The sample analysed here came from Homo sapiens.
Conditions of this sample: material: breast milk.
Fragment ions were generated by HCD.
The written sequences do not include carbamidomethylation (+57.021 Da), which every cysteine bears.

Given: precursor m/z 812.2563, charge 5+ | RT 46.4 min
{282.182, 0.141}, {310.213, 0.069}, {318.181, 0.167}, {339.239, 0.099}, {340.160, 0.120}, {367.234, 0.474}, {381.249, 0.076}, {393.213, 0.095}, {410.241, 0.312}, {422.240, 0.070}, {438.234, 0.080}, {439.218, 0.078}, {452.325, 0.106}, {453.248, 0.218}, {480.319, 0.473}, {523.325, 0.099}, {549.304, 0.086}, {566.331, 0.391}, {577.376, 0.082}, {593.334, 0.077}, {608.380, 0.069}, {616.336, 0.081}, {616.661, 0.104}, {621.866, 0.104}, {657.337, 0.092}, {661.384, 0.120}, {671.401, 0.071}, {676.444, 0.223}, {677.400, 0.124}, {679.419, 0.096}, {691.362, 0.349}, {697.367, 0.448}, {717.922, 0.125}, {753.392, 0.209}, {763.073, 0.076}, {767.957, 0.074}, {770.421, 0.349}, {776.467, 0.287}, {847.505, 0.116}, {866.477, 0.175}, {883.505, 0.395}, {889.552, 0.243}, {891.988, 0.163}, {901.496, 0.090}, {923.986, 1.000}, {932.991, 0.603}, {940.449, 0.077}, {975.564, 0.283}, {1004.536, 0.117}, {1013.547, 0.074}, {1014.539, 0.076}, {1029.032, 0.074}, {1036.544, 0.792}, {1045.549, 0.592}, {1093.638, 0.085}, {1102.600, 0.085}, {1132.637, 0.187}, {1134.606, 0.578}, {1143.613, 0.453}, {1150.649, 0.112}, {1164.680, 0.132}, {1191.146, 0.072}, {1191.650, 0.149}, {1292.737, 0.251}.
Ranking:
#1 GFLPQNILPLAQPAVVLPVPQPEIM[Oxidation]EVPKAKDTVYTK | fairly high, 90%
PTMs: oxidation on M25
Error: +1.9 ppm
Cleavages seen: 12 of 36
Annotation:
m/z 282.182: PLA internal
m/z 310.213: VLP internal
m/z 318.181: b3
m/z 340.160: PQN internal
m/z 367.234: PAVV internal
m/z 393.213: y3-H2O
m/z 410.241: PLAQ internal
m/z 422.240: PVPQ internal
m/z 453.248: LPQN internal
m/z 480.319: PAVVL internal
m/z 566.331: PQNIL internal
m/z 577.376: PAVVLP internal
m/z 593.334: y5-H2O
m/z 657.337: b6
m/z 697.367: y18+++
m/z 753.392: b7-NH3
m/z 770.421: b7
m/z 866.477: y23+++
m/z 883.505: b8
m/z 923.986: y16-H2O++
m/z 932.991: y16++
m/z 1013.547: y18-CH4SO++
m/z 1036.544: y18-H2O++
m/z 1045.549: y18++
m/z 1093.638: b10
m/z 1132.637: y10-H2O
m/z 1134.606: y20-H2O++
m/z 1143.613: y20++
m/z 1150.649: y10
m/z 1164.680: b11
m/z 1191.146: y21-H2O++
m/z 1191.650: y21-H2O++ isotope
m/z 1292.737: b12